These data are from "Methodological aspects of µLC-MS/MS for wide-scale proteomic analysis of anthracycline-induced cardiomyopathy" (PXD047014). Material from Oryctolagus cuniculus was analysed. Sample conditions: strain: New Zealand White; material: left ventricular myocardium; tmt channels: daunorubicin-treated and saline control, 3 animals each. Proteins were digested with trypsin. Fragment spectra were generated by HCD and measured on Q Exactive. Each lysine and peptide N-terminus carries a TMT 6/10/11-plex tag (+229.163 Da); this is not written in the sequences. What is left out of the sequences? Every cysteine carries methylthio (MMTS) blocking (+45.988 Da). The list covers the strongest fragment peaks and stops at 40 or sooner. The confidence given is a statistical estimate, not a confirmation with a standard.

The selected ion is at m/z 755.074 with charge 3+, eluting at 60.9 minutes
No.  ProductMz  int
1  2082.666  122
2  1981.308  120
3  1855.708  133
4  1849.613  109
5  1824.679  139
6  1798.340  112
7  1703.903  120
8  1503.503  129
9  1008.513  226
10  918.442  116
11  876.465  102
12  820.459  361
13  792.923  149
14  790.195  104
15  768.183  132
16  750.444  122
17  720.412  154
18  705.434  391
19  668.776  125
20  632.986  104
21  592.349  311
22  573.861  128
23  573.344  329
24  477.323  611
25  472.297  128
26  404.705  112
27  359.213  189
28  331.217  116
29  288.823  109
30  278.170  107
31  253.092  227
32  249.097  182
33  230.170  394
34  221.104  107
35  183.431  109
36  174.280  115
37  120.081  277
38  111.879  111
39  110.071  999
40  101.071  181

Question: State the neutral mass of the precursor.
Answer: The neutral mass is 2262.200 Da, from (m/z − 1.00728) × 3.

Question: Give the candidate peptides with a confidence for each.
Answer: ELTFSSNIGQHDLDTK
Est. probability: 99%
Not ruled out: none found

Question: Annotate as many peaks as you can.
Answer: 477.323 y2, 592.349 y3, 705.434 y4, 820.459 y5, 359.213 b1, 472.297 b2, 573.344 b3, 720.412 b4, 1008.513 b7, 876.465 b6-H2O, 331.217 a1, 253.092 HD internal, 101.071 imm. Q, 110.071 imm. H, 120.081 imm. F, 230.170 tag ion